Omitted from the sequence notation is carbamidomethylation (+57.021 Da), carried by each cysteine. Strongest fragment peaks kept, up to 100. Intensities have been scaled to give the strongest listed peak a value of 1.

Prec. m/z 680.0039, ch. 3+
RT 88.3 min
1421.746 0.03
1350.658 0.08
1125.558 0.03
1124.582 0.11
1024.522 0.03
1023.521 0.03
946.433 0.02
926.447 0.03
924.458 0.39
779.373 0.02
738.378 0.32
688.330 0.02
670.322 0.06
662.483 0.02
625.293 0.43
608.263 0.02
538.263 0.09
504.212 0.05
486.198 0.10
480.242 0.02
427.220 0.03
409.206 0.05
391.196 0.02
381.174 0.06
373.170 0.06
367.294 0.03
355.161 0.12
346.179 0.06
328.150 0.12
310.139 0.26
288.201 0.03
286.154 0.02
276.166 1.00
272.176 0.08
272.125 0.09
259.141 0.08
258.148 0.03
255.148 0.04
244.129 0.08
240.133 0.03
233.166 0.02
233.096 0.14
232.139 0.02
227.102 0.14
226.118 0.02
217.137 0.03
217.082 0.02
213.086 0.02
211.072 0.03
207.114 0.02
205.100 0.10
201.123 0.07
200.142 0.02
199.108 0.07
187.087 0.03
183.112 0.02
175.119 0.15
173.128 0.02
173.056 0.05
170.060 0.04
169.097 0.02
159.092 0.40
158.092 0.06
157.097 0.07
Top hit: DGVTMIAPETVWLSFDTR, probability 0.99
PTMs: none
Molecular formula: C91H140N22O29S
Matched intensity: 87%
Bonds covered: 14 of 17
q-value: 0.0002
Observed mass: 2036.990 Da
Order taken from the database: D1-G2, I6-A7, P8-E9
Peak identities:
m/z 175.12: y1
m/z 276.17: y2
m/z 391.20: y3
m/z 538.26: y4
m/z 625.29: y5
m/z 738.38: y6
m/z 924.46: y7
m/z 1023.52: y8
m/z 1124.58: y9
m/z 1350.66: y11
m/z 173.06: b2
m/z 272.13: b3
m/z 373.17: b4
m/z 504.21: b5
m/z 688.33: b7
m/z 158.09: y1-17
m/z 259.14: y2-17
m/z 608.26: y5-17
m/z 355.16: b4-18
m/z 486.20: b5-18
m/z 670.32: b7-18
m/z 244.13: a3
m/z 157.10: internal GV
m/z 169.10: internal AP
m/z 173.13: internal VT-28
m/z 183.11: internal VT-18
m/z 199.11: internal PE-28
m/z 201.12: internal VT
m/z 205.10: internal TM-28
m/z 217.08: internal DT
m/z 227.10: internal PE
m/z 233.10: internal TM
m/z 286.15: internal VW
m/z 310.14: internal PET-18
m/z 328.15: internal PET
m/z 346.18: internal TMI
m/z 427.22: internal PETV
m/z 159.09: immonium W
m/z 1024.52: y8 13C

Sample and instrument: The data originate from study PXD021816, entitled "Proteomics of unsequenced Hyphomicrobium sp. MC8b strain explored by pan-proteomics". Species sampled: Hyphomicrobium sp. MC8b. Sample details: strain: MC8b; material: cells; medium: mineral minimal medium; time: exponential phase; genome: PRJEB40967. The peptides result from digestion with trypsin. Instrument of acquisition: Q Exactive HF.